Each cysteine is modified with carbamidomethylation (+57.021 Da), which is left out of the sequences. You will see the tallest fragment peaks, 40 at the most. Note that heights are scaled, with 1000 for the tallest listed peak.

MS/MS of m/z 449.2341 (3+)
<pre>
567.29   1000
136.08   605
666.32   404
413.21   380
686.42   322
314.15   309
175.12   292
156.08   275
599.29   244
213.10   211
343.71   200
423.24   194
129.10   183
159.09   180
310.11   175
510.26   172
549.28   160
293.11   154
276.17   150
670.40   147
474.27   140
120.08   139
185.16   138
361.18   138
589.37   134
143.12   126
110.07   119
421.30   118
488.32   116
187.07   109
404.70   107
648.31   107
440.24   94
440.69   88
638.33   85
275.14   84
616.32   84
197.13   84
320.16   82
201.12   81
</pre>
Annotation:
110.07 immonium H
120.08 immonium F
175.12 y1
275.14 y5-H2O++
276.17 y2
310.11 b3
510.26 y4
549.28 y5-H2O
567.29 y5
648.31 b7-H2O
666.32 b7
Proposed sequence: GDHLSVGIGSFTR
Reliability: 0.99
Next best: none found
Molecular formula: C58H92N18O19
Monoisotopic mass: 1344.6786 Da
Intensity explained: 35%
Cleavages seen: 6 of 12
Observed mass: 1344.680 Da
Order not shown by the fragments: G1-H3, L4-G7, S10-F11

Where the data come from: The sample was prepared from Moorella thermoacetica ATCC 39073. Experimental condition: strain: ATCC 39073. Proteolytic enzyme: trypsin. How were the spectra acquired? On Orbitrap Fusion Lumos, using HCD.